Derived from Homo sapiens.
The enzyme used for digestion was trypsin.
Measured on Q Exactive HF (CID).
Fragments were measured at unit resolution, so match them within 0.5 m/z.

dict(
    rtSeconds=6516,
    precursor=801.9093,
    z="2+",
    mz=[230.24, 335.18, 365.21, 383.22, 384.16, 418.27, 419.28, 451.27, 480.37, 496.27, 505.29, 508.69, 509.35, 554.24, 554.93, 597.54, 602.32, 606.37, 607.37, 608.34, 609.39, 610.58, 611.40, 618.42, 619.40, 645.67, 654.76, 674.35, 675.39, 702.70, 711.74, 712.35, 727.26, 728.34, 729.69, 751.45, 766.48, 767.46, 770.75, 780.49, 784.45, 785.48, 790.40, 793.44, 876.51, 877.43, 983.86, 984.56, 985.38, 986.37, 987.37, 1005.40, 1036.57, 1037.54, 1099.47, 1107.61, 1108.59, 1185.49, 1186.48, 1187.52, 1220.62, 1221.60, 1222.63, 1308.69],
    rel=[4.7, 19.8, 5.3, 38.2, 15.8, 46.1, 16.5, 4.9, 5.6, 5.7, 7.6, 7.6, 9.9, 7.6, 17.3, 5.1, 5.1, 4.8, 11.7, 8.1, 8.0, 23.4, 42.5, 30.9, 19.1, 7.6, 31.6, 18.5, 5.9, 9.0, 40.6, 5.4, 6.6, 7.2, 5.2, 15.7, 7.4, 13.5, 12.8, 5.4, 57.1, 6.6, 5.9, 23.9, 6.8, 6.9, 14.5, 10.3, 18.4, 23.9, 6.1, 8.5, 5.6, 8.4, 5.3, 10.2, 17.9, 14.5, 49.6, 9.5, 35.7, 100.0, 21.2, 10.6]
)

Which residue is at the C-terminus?
Tyrosine (Y)

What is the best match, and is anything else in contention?
(+304.21)-ISIGGGSC(+57.02)AISGGY (confident)

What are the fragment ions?
  365.21 y4-H2O
  383.22 y4
  418.27 b1
  419.28 b1 iso1
  496.27 y5
  505.29 b2
  618.42 b3
  675.39 b4
  727.26 y7
  876.51 b7
  985.38 y11
  1036.57 b8
  1107.61 b9
  1185.49 y13
  1220.62 b10

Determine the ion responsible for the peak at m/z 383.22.
Assignment for m/z 383.22: y4, i.e. the last 4 residues (SGGY), charge 1+.

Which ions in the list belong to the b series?
b1, b2, b3, b4, b7, b8, b9 and b10.

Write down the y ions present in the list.
y4, y5, y7, y11 and y13.

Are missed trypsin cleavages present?
None.